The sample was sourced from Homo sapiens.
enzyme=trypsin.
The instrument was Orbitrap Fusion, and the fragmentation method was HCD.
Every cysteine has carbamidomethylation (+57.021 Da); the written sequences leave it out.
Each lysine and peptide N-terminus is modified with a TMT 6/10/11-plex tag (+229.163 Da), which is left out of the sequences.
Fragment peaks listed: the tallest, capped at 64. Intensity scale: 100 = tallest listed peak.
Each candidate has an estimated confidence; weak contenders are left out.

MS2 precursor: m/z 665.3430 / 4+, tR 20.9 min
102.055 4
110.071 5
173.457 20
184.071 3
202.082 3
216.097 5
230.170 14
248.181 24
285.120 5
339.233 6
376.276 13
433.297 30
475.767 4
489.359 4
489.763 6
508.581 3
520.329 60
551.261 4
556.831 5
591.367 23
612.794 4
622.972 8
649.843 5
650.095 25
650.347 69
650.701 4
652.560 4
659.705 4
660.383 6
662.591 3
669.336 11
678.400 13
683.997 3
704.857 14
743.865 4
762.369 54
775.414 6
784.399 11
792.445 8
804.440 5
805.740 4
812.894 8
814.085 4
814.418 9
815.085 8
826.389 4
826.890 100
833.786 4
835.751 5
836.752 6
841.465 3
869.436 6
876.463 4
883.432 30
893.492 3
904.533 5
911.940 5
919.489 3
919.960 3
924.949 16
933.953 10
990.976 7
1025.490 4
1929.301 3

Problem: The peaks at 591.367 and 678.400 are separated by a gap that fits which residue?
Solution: The residue matching the gap of 87.033 is serine (S), residue mass 87.032.

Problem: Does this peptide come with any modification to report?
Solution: Nope.

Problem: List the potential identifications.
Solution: HAEQERDELADEITNSASGK - 99%

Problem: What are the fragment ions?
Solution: {"102.055": "imm(E)", "110.071": "imm(H)", "184.071": "int(NS-H2O)", "202.082": "int(NS)", "216.097": "int(TN)", "230.170": "tag ion", "339.233": "a1", "376.276": "y1", "433.297": "y2", "508.581": "b11³⁺", "520.329": "y3", "591.367": "y4", "612.794": "b8²⁺", "622.972": "b14³⁺", "660.383": "y5-H2O", "669.336": "b9²⁺", "678.400": "y5", "704.857": "b10²⁺", "762.369": "b11²⁺", "775.414": "y6-NH3", "792.445": "y6", "826.890": "b12²⁺", "876.463": "y7-NH3", "883.432": "b13²⁺", "893.492": "y7", "924.949": "b14-H2O²⁺", "933.953": "b14²⁺", "990.976": "b15²⁺", "1025.490": "b16-H2O²⁺"}